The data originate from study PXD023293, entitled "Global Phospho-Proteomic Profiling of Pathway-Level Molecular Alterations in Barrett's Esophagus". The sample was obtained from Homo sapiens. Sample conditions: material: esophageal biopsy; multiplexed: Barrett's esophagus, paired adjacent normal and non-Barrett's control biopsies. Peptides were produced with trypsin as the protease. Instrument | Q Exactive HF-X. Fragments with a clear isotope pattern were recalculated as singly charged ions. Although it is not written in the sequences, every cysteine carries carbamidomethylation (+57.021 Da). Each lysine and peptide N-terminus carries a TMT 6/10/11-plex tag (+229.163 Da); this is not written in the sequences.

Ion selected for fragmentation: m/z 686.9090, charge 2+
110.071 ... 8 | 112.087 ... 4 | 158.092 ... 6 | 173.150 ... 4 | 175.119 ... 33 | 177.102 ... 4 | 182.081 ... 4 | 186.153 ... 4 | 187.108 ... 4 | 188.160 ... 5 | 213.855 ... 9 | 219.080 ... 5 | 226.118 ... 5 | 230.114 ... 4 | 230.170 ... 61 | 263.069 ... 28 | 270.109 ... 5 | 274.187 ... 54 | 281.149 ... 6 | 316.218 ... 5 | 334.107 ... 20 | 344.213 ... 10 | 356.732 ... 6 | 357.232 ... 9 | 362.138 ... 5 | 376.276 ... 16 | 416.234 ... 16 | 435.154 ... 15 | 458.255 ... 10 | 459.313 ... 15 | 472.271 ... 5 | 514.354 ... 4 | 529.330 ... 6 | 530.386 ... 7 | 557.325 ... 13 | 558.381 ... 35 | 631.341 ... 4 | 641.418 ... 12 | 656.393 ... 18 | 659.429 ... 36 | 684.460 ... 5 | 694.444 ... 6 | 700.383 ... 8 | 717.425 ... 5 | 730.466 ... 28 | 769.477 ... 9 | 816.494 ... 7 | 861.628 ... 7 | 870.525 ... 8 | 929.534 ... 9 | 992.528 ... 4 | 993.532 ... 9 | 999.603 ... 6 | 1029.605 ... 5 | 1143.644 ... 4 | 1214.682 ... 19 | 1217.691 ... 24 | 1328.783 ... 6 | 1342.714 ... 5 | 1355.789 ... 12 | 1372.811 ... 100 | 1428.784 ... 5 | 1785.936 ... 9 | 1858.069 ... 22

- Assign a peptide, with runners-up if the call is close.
  NNVVITVTQR (confidence 99%)

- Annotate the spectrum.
  1372.811	parent
230.170	tag ion
175.119	y1
656.393	b4
557.325	b3
344.213	b1
458.255	b2
769.477	b5
870.525	b6
816.494	y7
158.092	y1-NH3
529.330	a3
1029.605	y9
316.218	a1
717.425	y6
112.087	immonium R-NH3